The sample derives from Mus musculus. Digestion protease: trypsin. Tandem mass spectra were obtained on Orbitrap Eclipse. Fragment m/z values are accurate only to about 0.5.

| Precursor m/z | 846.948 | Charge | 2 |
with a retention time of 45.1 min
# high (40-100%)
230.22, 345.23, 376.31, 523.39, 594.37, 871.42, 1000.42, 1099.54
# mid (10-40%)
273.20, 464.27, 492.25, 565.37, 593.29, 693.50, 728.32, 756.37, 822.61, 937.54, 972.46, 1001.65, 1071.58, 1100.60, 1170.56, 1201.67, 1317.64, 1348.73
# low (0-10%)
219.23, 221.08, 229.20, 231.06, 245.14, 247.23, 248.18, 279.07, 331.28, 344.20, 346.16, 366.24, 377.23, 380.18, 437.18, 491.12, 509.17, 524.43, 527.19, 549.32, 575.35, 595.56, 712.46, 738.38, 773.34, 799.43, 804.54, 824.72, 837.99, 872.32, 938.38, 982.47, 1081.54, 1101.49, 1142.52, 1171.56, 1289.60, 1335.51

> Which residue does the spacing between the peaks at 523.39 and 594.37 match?
The gap comes to 70.98. The residue that fits is alanine (A), residue mass 71.04.

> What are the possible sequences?
[+229.1629]-DFTYDEVAFK[+229.1629]
Posterior probability: 0.99
Could also be: n/a

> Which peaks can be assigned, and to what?
376.31 = y1 +K[+229.1629] | 523.39 = y2 +F | 594.37 = y3 +A | 693.50 = y4 +V | 822.61 = y5 +E | 937.54 = y6 +D | 1100.60 = y7 +Y | 1201.67 = y8 +T | 1348.73 = y9 +F | 345.23 = b1 +[+229.1629]-D | 492.25 = b2 +F | 593.29 = b3 +T | 756.37 = b4 +Y | 871.42 = b5 +D | 1000.42 = b6 +E | 1099.54 = b7 +V | 1170.56 = b8 +A | 1317.64 = b9 +F | 804.54 = y5-H2O | 575.35 = b3-H2O | 738.38 = b4-H2O | 982.47 = b6-H2O | 1081.54 = b7-H2O | 464.27 = a2 | 565.37 = a3 | 728.32 = a4 | 972.46 = a6 | 1071.58 = a7 | 1289.60 = a9 | 837.99 = parent-H2O^2 | 377.23 = y1 13C | 524.43 = y2 13C | 595.56 = y3 13C | 872.32 = b5 13C | 938.38 = y6 13C | 1101.49 = y7 13C | 1171.56 = b8 13C

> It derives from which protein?
Sucrase-isomaltase, intestinal (Sis, F8VQM5), residues 387 to 396.

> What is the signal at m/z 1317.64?
The ion b9 gives the peak at m/z 1317.64; it corresponds to the first 9 residues (DFTYDEVAF), charge 1+.

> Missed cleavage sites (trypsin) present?
No.